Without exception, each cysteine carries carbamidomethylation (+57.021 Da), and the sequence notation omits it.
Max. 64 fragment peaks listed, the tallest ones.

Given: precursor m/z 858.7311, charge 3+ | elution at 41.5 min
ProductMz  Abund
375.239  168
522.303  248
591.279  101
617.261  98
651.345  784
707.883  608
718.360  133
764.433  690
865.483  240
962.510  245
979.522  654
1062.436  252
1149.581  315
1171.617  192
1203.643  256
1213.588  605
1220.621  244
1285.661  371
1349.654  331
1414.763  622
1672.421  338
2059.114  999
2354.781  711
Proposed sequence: LAEEGFDNDAVEASM(ox)NTIEFSLR (confidence 0.90)
Modifications: oxidation on M15; Chemical formula: C109H168N28O42S; Theoretical neutral mass: 2573.1592 Da; Mass error: +4.8 ppm; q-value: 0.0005; Precursor neutral mass: 2573.171 Da; Residues the ladder does not order: L1-A10, V11-A13, S14-M15, S21-R23
Matched peaks:
375.239,y3
522.303,y4
651.345,y5
764.433,y6
865.483,y7
979.522,y8
1213.588,y10
1062.436,b10
1220.621,y11-CH4SO

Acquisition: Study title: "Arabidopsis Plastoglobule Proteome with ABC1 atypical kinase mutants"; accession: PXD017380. Biological source: Arabidopsis thaliana. Conditions of this sample: strain: Col-0; time: 2.5 weeks growth; medium: soil, 16 hour photoperiod. The peptides come from proteins digested with trypsin. The mass spectrometer used for acquisition was Q Exactive.